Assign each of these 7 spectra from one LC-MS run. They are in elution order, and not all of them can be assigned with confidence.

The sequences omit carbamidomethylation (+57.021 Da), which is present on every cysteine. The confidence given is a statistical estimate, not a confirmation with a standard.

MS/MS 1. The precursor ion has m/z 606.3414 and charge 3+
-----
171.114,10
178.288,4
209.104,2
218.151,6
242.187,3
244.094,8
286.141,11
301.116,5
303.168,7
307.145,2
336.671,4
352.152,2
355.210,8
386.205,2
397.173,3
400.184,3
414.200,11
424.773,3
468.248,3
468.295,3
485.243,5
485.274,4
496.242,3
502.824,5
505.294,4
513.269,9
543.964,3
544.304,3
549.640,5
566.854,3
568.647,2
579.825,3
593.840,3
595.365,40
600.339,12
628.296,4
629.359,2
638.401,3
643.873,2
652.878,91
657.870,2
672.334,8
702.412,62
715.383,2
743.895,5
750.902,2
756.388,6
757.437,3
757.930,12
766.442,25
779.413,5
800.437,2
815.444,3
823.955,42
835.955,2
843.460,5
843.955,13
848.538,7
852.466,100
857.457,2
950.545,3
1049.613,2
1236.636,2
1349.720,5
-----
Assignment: LGDQVDGQRPLAVIHAK, 99%
Elemental formula: C79H133N25O24; Precursor mass error: +3.8 ppm; Taxon: Escherichia coli; Precursor neutral mass: 1816.002 Da; Order not shown by the fragments: P10-L11, A12-V13
Matched peaks:
-----
171.114,10 b(2)
178.288,4 none
209.104,2 internal HA
218.151,6 y(2)
242.187,3 none
244.094,8 internal DQ
286.141,11 b(3)
301.116,5 internal GDQ
303.168,7 none
307.145,2 none
336.671,4 none
352.152,2 none
355.210,8 y(3)
386.205,2 a(4)
397.173,3 b(4)-NH3
400.184,3 internal GDQV
414.200,11 b(4)
424.773,3 y(8)²⁺
468.248,3 none
468.295,3 y(4)
485.243,5 b(9)²⁺
485.274,4 a(5)
496.242,3 b(5)-NH3
502.824,5 y(9)²⁺
505.294,4 none
513.269,9 b(5)
543.964,3 none
544.304,3 none
549.640,5 y(15)³⁺
566.854,3 y(10)²⁺
568.647,2 y(16)³⁺
579.825,3 none
593.840,3 none
595.365,40 y(11)²⁺
600.339,12 precursor-H2O³⁺
628.296,4 b(6)
629.359,2 none
638.401,3 y(6)
643.873,2 y(12)-H2O²⁺
652.878,91 y(12)²⁺
657.870,2 none
672.334,8 none
702.412,62 y(13)²⁺
715.383,2 none
743.895,5 none
750.902,2 none
756.388,6 none
757.437,3 y(14)-H2O²⁺
757.930,12 y(14)-NH3²⁺
766.442,25 y(14)²⁺
779.413,5 none
800.437,2 b(15)²⁺
815.444,3 y(15)-NH3²⁺
823.955,42 y(15)²⁺
835.955,2 b(16)²⁺
843.460,5 y(16)-H2O²⁺
843.955,13 y(16)-NH3²⁺
848.538,7 y(8)
852.466,100 y(16)²⁺
857.457,2 none
950.545,3 none
1049.613,2 none
1236.636,2 none
1349.720,5 b(13)
-----

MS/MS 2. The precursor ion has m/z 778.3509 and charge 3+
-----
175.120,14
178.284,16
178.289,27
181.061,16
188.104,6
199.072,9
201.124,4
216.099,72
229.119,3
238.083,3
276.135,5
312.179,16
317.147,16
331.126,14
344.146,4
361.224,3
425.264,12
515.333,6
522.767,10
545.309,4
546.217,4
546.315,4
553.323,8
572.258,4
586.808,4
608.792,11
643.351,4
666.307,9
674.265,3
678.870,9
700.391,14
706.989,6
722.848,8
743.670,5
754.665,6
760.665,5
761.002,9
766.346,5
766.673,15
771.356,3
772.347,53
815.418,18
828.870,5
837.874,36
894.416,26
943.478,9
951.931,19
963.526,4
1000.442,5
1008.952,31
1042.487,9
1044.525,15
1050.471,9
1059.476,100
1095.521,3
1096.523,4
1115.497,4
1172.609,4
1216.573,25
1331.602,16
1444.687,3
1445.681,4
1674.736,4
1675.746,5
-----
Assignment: SQTNDLDDLDGDTQDFQIHR, 99%
Elemental formula: C95H145N29O40; Precursor mass error: +4.5 ppm; Taxon: Escherichia coli; Precursor neutral mass: 2332.031 Da; Order not shown by the fragments: S1-Q2, G11-D12
Matched peaks:
-----
175.120,14 y(1)
178.284,16 none
178.289,27 none
181.061,16 none
188.104,6 a(2)
199.072,9 b(2)-NH3
201.124,4 internal DL-CO
216.099,72 b(2)
229.119,3 internal DL
238.083,3 none
276.135,5 internal FQ
312.179,16 y(2)
317.147,16 b(3)
331.126,14 internal TND
344.146,4 internal DLD
361.224,3 none
425.264,12 y(3)
515.333,6 none
522.767,10 y(8)²⁺
545.309,4 none
546.217,4 b(5)
546.315,4 none
553.323,8 y(4)
572.258,4 none
586.808,4 none
608.792,11 y(10)²⁺
643.351,4 none
666.307,9 y(11)²⁺
674.265,3 none
678.870,9 none
700.391,14 y(5)
706.989,6 none
722.848,8 y(12)²⁺
743.670,5 none
754.665,6 none
760.665,5 none
761.002,9 none
766.346,5 none
766.673,15 none
771.356,3 y(13)-H2O²⁺
772.347,53 precursor-H2O³⁺
815.418,18 y(6)
828.870,5 y(14)-H2O²⁺
837.874,36 y(14)²⁺
894.416,26 y(15)²⁺
943.478,9 y(7)
951.931,19 y(16)²⁺
963.526,4 none
1000.442,5 y(17)-NH3²⁺
1008.952,31 y(17)²⁺
1042.487,9 none
1044.525,15 y(8)
1050.471,9 y(18)-H2O²⁺
1059.476,100 y(18)²⁺
1095.521,3 none
1096.523,4 none
1115.497,4 none
1172.609,4 none
1216.573,25 y(10)
1331.602,16 y(11)
1444.687,3 y(12)
1445.681,4 y(12) isotope
1674.736,4 y(14)
1675.746,5 y(14) isotope
-----

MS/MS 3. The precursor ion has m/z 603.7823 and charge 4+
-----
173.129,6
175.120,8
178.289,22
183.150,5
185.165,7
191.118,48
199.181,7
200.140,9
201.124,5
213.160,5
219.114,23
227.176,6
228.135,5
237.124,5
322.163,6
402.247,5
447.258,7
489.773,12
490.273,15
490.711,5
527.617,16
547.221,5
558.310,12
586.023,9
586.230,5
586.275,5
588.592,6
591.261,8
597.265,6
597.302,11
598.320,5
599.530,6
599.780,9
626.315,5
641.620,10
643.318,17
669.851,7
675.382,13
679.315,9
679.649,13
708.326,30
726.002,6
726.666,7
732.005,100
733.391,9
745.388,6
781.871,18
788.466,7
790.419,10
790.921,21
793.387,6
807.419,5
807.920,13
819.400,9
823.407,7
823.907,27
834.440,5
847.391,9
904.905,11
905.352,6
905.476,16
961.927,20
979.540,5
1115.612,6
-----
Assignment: AFASLNDMVSWCHHLPGEQGR, 90%
Elemental formula: C104H154N32O31S2; Precursor mass error: +4.2 ppm; Taxon: Escherichia coli; Precursor neutral mass: 2411.100 Da; Order not shown by the fragments: V9-L15, P16-G20
Matched peaks:
-----
173.129,6 internal SL-CO
175.120,8 y(1)
178.289,22 none
183.150,5 none
185.165,7 none
191.118,48 a(2)
199.181,7 none
200.140,9 internal LN-CO
201.124,5 internal SL
213.160,5 none
219.114,23 b(2)
227.176,6 none
228.135,5 internal LN
237.124,5 none
322.163,6 y(6)²⁺
402.247,5 none
447.258,7 none
489.773,12 none
490.273,15 none
490.711,5 none
527.617,16 none
547.221,5 none
558.310,12 none
586.023,9 y(20)⁴⁺
586.230,5 none
586.275,5 y(20)⁴⁺ isotope
588.592,6 none
591.261,8 none
597.265,6 none
597.302,11 none
598.320,5 none
599.530,6 precursor-NH3⁴⁺
599.780,9 precursor-NH3⁴⁺ isotope
626.315,5 none
641.620,10 y(16)³⁺
643.318,17 y(6)
669.851,7 none
675.382,13 none
679.315,9 y(17)³⁺
679.649,13 y(17)³⁺ isotope
708.326,30 y(18)³⁺
726.002,6 none
726.666,7 none
732.005,100 y(19)³⁺
733.391,9 none
745.388,6 none
781.871,18 y(13)²⁺
788.466,7 none
790.419,10 none
790.921,21 none
793.387,6 none
807.419,5 none
807.920,13 none
819.400,9 none
823.407,7 none
823.907,27 none
834.440,5 none
847.391,9 y(14)²⁺
904.905,11 y(15)²⁺
905.352,6 none
905.476,16 none
961.927,20 y(16)²⁺
979.540,5 none
1115.612,6 none
-----

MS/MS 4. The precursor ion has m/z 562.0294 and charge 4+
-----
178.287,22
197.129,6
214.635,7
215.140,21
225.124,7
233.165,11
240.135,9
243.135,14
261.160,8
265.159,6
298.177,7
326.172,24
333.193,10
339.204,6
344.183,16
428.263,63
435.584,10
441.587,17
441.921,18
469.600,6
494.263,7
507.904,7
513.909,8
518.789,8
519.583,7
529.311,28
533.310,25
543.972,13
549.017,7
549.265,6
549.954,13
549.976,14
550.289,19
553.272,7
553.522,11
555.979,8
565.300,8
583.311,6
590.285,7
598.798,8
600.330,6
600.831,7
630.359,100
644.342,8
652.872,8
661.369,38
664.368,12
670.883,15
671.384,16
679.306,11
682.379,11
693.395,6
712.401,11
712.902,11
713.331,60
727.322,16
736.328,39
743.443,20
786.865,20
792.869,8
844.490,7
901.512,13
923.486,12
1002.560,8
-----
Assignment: ELSHFGLHEFCNIQTVWK, 90%
Elemental formula: C103H149N27O28S; Precursor mass error: +4.4 ppm; Taxon: Escherichia coli; Precursor neutral mass: 2244.088 Da; Order not shown by the fragments: E1-L2, S3-C11, T15-V16, W17-K18
Matched peaks:
-----
178.287,22 none
197.129,6 none
214.635,7 none
215.140,21 a(2)
225.124,7 b(2)-H2O
233.165,11 none
240.135,9 none
243.135,14 b(2)
261.160,8 none
265.159,6 none
298.177,7 none
326.172,24 none
333.193,10 y(2)
339.204,6 none
344.183,16 none
428.263,63 none
435.584,10 none
441.587,17 none
441.921,18 none
469.600,6 none
494.263,7 none
507.904,7 none
513.909,8 none
518.789,8 none
519.583,7 none
529.311,28 none
533.310,25 y(4)
543.972,13 none
549.017,7 none
549.265,6 none
549.954,13 none
549.976,14 none
550.289,19 none
553.272,7 none
553.522,11 none
555.979,8 none
565.300,8 none
583.311,6 none
590.285,7 b(10)-H2O²⁺
598.798,8 none
600.330,6 none
600.831,7 none
630.359,100 none
644.342,8 y(5)-NH3
652.872,8 none
661.369,38 y(5)
664.368,12 none
670.883,15 none
671.384,16 none
679.306,11 b(11)²⁺
682.379,11 none
693.395,6 none
712.401,11 none
712.902,11 none
713.331,60 none
727.322,16 b(12)-H2O²⁺
736.328,39 b(12)²⁺
743.443,20 none
786.865,20 none
792.869,8 b(13)²⁺
844.490,7 none
901.512,13 none
923.486,12 none
1002.560,8 none
-----

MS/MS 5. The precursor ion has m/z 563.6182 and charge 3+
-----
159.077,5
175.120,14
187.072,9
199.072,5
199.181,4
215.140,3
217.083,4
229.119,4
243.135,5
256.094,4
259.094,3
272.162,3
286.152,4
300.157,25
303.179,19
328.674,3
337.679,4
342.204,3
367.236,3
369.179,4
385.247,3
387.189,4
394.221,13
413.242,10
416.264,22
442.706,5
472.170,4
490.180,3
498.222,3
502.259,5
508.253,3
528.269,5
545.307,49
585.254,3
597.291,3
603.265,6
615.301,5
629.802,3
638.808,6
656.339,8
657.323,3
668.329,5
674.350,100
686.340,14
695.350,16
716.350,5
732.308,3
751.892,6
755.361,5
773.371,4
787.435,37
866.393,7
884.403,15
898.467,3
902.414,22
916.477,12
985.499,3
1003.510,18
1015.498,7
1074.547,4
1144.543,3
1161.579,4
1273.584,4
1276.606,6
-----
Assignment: ADIIDSASEIEELQR, 50%; alternatively ADLIDSASEIEELQR, 50%
Leucine and isoleucine cannot be told apart here.
Precursor neutral mass: 1687.833 Da
Matched peaks (best match):
-----
159.077,5 a(2)
175.120,14 y(1)
187.072,9 b(2)
199.072,5 internal SE-H2O
199.181,4 none
215.140,3 internal EI-CO
217.083,4 internal SE
229.119,4 internal DI
243.135,5 internal EI
256.094,4 none
259.094,3 internal EE
272.162,3 a(3)
286.152,4 y(2)-NH3
300.157,25 b(3)
303.179,19 y(2)
328.674,3 y(5)-H2O²⁺
337.679,4 y(5)²⁺
342.204,3 internal DII
367.236,3 none
369.179,4 none
385.247,3 a(4)
387.189,4 internal IDSA
394.221,13 y(6)²⁺
413.242,10 b(4)
416.264,22 y(3)
442.706,5 none
472.170,4 none
490.180,3 none
498.222,3 none
502.259,5 y(8)²⁺
508.253,3 none
528.269,5 b(5)
545.307,49 y(4)
585.254,3 none
597.291,3 b(6)-H2O
603.265,6 none
615.301,5 b(6)
629.802,3 y(11)-H2O²⁺
638.808,6 y(11)²⁺
656.339,8 y(5)-H2O
657.323,3 y(5)-NH3
668.329,5 b(7)-H2O
674.350,100 y(5)
686.340,14 b(7)
695.350,16 y(12)²⁺
716.350,5 none
732.308,3 none
751.892,6 y(13)²⁺
755.361,5 b(8)-H2O
773.371,4 b(8)
787.435,37 y(6)
866.393,7 none
884.403,15 b(9)-H2O
898.467,3 y(7)-H2O
902.414,22 b(9)
916.477,12 y(7)
985.499,3 y(8)-H2O
1003.510,18 y(8)
1015.498,7 b(10)
1074.547,4 y(9)
1144.543,3 b(11)
1161.579,4 y(10)
1273.584,4 b(12)
1276.606,6 y(11)
-----

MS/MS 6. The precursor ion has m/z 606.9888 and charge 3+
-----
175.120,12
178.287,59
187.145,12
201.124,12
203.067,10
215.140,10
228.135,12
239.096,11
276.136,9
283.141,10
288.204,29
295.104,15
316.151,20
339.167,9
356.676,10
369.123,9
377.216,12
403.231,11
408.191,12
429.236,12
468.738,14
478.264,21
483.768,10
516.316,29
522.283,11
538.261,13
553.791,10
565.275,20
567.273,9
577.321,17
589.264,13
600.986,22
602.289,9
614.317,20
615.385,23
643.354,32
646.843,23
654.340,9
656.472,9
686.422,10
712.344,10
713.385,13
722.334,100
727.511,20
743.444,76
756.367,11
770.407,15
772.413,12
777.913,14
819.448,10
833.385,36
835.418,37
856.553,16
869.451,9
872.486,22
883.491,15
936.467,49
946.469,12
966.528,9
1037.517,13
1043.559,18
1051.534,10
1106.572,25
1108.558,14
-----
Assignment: SDILNAVGITLDETTTR, 99%
Elemental formula: C76H131N21O30; Precursor mass error: +4.1 ppm; Taxon: Escherichia coli; Precursor neutral mass: 1817.945 Da; Order not shown by the fragments: S1-D2, N5-A6, D12-E13
Matched peaks:
-----
175.120,12 y(1)
178.287,59 none
187.145,12 none
201.124,12 none
203.067,10 b(2)
215.140,10 none
228.135,12 internal AVG
239.096,11 none
276.136,9 none
283.141,10 none
288.204,29 none
295.104,15 none
316.151,20 b(3)
339.167,9 none
356.676,10 none
369.123,9 none
377.216,12 y(3)
403.231,11 none
408.191,12 none
429.236,12 b(4)
468.738,14 y(8)²⁺
478.264,21 y(4)
483.768,10 none
516.316,29 none
522.283,11 none
538.261,13 none
553.791,10 y(10)²⁺
565.275,20 none
567.273,9 none
577.321,17 none
589.264,13 none
600.986,22 precursor-H2O³⁺
602.289,9 none
614.317,20 b(6)
615.385,23 none
643.354,32 none
646.843,23 none
654.340,9 none
656.472,9 none
686.422,10 none
712.344,10 none
713.385,13 b(7)
722.334,100 y(6)
727.511,20 none
743.444,76 none
756.367,11 none
770.407,15 b(8)
772.413,12 none
777.913,14 none
819.448,10 none
833.385,36 none
835.418,37 y(7)
856.553,16 none
869.451,9 none
872.486,22 none
883.491,15 b(9)
936.467,49 y(8)
946.469,12 none
966.528,9 b(10)-H2O
1037.517,13 none
1043.559,18 none
1051.534,10 none
1106.572,25 y(10)
1108.558,14 none
-----

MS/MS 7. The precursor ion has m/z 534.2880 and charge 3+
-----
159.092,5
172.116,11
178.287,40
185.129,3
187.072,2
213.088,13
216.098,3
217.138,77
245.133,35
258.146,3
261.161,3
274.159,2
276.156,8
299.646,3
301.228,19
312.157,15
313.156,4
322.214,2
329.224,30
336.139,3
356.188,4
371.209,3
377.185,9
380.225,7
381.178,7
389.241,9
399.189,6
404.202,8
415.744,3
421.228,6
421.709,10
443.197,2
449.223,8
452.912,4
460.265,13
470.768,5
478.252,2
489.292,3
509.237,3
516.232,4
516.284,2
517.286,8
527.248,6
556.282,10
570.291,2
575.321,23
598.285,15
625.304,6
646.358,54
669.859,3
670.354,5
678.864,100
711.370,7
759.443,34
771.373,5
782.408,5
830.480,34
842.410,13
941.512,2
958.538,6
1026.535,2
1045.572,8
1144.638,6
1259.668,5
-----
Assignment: MIPDVSQALAWLEK, 99%
Elemental formula: C73H117N17O21S; Precursor mass error: +5.7 ppm; Taxon: Escherichia coli; Precursor neutral mass: 1599.842 Da; Order not shown by the fragments: M1-I2, E13-K14
Matched peaks:
-----
159.092,5 imm(W)
172.116,11 none
178.287,40 none
185.129,3 internal AL
187.072,2 none
213.088,13 internal PD
216.098,3 internal SQ
217.138,77 a(2)
245.133,35 b(2)
258.146,3 y(2)-H2O
261.161,3 none
274.159,2 none
276.156,8 y(2)
299.646,3 none
301.228,19 none
312.157,15 internal PDV
313.156,4 none
322.214,2 none
329.224,30 none
336.139,3 none
356.188,4 none
371.209,3 internal LAW
377.185,9 none
380.225,7 y(6)²⁺
381.178,7 none
389.241,9 y(3)
399.189,6 internal PDVS
404.202,8 none
415.744,3 y(7)²⁺
421.228,6 none
421.709,10 none
443.197,2 none
449.223,8 none
452.912,4 y(12)³⁺
460.265,13 none
470.768,5 y(8)-H2O²⁺
478.252,2 none
489.292,3 none
509.237,3 none
516.232,4 none
516.284,2 none
517.286,8 none
527.248,6 internal PDVSQ
556.282,10 b(5)
570.291,2 none
575.321,23 y(4)
598.285,15 internal PDVSQA
625.304,6 b(6)-H2O
646.358,54 y(5)
669.859,3 y(12)-H2O²⁺
670.354,5 y(12)-NH3²⁺
678.864,100 y(12)²⁺
711.370,7 none
759.443,34 y(6)
771.373,5 b(7)
782.408,5 none
830.480,34 y(7)
842.410,13 b(8)
941.512,2 y(8)-NH3
958.538,6 y(8)
1026.535,2 b(10)
1045.572,8 y(9)
1144.638,6 y(10)
1259.668,5 y(11)
-----

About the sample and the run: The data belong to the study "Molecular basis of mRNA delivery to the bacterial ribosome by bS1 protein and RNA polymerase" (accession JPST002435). Sample source (organism): Escherichia coli. Sample conditions: fraction: peptide SEC fraction 10. Protein digestion was performed with trypsin. Fragmentation was carried out by HCD, with Orbitrap Fusion Lumos as the instrument.